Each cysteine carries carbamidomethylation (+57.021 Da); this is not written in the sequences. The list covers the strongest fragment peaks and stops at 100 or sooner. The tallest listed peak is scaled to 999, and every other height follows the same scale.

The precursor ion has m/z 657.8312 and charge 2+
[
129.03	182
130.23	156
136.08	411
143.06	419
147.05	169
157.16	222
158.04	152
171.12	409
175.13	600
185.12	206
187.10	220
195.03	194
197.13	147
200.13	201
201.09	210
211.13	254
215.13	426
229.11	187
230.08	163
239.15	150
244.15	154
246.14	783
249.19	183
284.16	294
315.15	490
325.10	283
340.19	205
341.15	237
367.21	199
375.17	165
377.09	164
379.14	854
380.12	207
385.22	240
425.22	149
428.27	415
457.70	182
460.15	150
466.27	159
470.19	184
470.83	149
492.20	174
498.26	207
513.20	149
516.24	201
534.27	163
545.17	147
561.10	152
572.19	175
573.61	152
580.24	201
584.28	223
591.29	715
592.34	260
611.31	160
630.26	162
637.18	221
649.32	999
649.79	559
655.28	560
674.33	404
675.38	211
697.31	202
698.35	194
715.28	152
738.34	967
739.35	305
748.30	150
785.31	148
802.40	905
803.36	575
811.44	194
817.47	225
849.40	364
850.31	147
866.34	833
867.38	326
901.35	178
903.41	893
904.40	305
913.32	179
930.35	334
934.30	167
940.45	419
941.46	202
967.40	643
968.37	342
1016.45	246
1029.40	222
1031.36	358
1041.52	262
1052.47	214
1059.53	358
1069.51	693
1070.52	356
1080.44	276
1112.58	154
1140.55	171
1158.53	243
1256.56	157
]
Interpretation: GLLTQM(ox)YIGM(ox)R 0.99
Formula: C56H95N15O17S2
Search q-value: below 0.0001
Taxon: Trichodesmium erythraeum
Measured neutral mass: 1313.648 Da
Residues the ladder does not order: G1-L2, G9-M10
Ion assignments:
- y1, 175.13
- y3, 379.14
- y4, 492.20
- y5, 655.28
- y6, 802.40
- y7, 930.35
- y8, 1031.36
- y8^2+, 516.24
- b2, 171.12
- b3, 284.16
- b4, 385.22
- b5, 513.20
- b10, 1140.55
- y1-H2O, 157.16
- y6-NH3, 785.31
- b4-H2O, 367.21
- a2, 143.06
- a10, 1112.58
- prec-NH3^2+, 649.79
- immonium Y, 136.08
- y3 isotope, 380.12
- y6 isotope, 803.36

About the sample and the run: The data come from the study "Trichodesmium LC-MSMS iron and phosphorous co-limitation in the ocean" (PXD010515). Species of origin: Trichodesmium erythraeum IMS101. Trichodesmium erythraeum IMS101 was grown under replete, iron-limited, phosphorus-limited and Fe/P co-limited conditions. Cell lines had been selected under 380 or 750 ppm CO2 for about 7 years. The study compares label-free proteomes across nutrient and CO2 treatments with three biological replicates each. The sample: strain: IMS101. Proteolysis was carried out with trypsin. Data were collected on Orbitrap Fusion. Fragment tolerance: 0.5 m/z.